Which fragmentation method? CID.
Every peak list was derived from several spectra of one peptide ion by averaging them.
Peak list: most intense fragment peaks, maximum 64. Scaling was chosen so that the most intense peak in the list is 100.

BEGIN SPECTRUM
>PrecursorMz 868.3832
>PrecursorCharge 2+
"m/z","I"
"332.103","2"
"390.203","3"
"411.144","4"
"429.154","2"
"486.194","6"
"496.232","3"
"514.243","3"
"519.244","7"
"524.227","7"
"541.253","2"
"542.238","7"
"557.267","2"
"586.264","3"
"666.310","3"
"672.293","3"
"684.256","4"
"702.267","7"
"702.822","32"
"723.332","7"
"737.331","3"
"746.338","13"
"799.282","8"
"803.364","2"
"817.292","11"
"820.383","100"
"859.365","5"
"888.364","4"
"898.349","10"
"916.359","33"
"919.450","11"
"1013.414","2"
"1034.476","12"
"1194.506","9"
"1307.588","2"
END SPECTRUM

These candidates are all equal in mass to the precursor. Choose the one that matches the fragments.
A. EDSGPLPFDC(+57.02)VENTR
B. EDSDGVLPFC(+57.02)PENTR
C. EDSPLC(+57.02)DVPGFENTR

C, EDSPLC(+57.02)DVPGFENTR. For the b and y ions, the match counts are 6 for A, 5 for B and 18 for C.

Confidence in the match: 99%
Assignments: {"b3": 332.10, "y3": 390.20, "b4-18": 411.14, "b4": 429.15, "internal PLC(+57.02)D": 486.19, "a5": 514.24, "y4": 519.24, "b5-18": 524.23, "b5": 542.24, "y5": 666.31, "b6-18": 684.26, "b6": 702.27, "y12^2+": 702.82, "y6": 723.33, "y13-18^2+": 737.33, "y13^2+": 746.34, "b7-18": 799.28, "y7-17": 803.36, "b7": 817.29, "y7": 820.38, "parent-18^2+": 859.37, "a8": 888.36, "b8-18": 898.35, "b8": 916.36, "y8": 919.45, "b9": 1013.41, "y9": 1034.48, "y10": 1194.51, "y11": 1307.59}